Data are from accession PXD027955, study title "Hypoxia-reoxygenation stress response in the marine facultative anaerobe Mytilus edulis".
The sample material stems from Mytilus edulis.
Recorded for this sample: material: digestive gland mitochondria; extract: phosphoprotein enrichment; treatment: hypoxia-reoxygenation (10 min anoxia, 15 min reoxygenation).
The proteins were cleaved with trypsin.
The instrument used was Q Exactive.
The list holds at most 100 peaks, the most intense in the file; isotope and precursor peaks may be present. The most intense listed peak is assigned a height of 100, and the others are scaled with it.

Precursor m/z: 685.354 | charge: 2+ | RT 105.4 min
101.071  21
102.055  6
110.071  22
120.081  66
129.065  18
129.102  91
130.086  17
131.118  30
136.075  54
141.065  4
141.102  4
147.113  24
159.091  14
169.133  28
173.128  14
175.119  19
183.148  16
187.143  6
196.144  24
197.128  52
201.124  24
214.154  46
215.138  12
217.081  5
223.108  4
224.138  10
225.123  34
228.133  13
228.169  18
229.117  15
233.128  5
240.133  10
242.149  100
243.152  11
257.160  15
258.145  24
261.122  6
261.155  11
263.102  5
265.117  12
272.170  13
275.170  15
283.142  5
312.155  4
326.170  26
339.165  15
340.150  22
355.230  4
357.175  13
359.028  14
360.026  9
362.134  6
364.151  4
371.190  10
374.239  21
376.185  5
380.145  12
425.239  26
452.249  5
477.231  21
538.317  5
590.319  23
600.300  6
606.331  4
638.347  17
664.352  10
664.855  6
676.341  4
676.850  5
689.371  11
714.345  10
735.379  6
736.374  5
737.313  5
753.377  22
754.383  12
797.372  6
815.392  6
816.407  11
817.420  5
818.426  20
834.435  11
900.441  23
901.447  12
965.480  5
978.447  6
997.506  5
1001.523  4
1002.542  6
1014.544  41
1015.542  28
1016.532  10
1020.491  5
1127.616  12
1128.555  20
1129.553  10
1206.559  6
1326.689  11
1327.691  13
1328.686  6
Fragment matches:
* 147.113 = y1 +K
* 275.170 = y2 +Q
* 374.239 = y3 +V
* 638.347 = y5 +TY
* 753.377 = y6 +D
* 900.441 = y7 +F
* 1128.555 = y9 +DL
* 242.149 = b2 +QI
* 357.175 = b3 +D
* 129.102 = y1-H2O
* 130.086 = y1-NH3
* 257.160 = y2-H2O
* 258.145 = y2-NH3
* 224.138 = b2-H2O
* 225.123 = b2-NH3
* 339.165 = b3-H2O
* 340.150 = b3-NH3
* 452.249 = b4-H2O
* 600.300 = b5-NH3
* 714.345 = b6-H2O
* 815.392 = b7-H2O
* 978.447 = b8-H2O
* 1206.559 = b10-NH3
* 101.071 = a1
* 214.154 = a2
* 676.341 = parent-H2O++
* 201.124 = ID-CO internal
* 217.081 = DT internal
* 228.133 = VQ internal
* 229.117 = ID internal
* 263.102 = FD internal
* 265.117 = TY internal
* 362.134 = DTY-H2O internal
* 364.151 = FDT internal
* 376.185 = DLF internal
* 380.145 = DTY internal
* 120.081 = immonium F
* 136.075 = immonium Y
* 243.152 = b2 isotope
* 754.383 = y6 isotope
* 901.447 = y7 isotope
* 1129.553 = y9 isotope
Candidates, best first:
1. QIDLFDTYVQK 99%
Mods: none | Formula: C63H96N14O20 | Theoretical neutral mass: 1368.6925 Da | Matched intensity: 54% | Protein: Transcription elongation factor, mitochondrial (MEDL_20937, A0A8S3RD61) | Protein positions: 245-255
Apparently also in the isolation window: LQLPVEVLTDNK (2+), giving y2 261.155, b3 355.230, y4 477.231, y7 818.426, y9 1014.544